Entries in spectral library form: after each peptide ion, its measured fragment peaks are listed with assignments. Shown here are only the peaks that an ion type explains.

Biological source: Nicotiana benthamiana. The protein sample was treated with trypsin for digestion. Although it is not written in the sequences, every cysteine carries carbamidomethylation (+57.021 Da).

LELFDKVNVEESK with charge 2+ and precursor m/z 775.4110
- 243.132 Th, 10 <b2>
- 345.178 Th, 25 <y3-H2O>
- 356.212 Th, 14 <b3>
- 363.188 Th, 15 <y3>
- 391.201 Th, 17 <FDK internal>
- 492.233 Th, 14 <y4>
- 503.281 Th, 11 <b4>
- 591.306 Th, 38 <y5>
- 597.805 Th, 13 <y10^2+>
- 618.316 Th, 10 <b5>
- 654.347 Th, 100 <y11^2+>
- 705.337 Th, 18 <y6>
- 709.862 Th, 16 <y12-H2O^2+>
- 804.412 Th, 30 <y7>
- 845.467 Th, 19 <b7>
- 959.504 Th, 17 <b8>
- 1047.532 Th, 33 <y9>
- 1194.604 Th, 50 <y10>
- 1289.651 Th, 10 <y11-H2O>
- 1549.810 Th, 999 <parent>
Match probability: 99%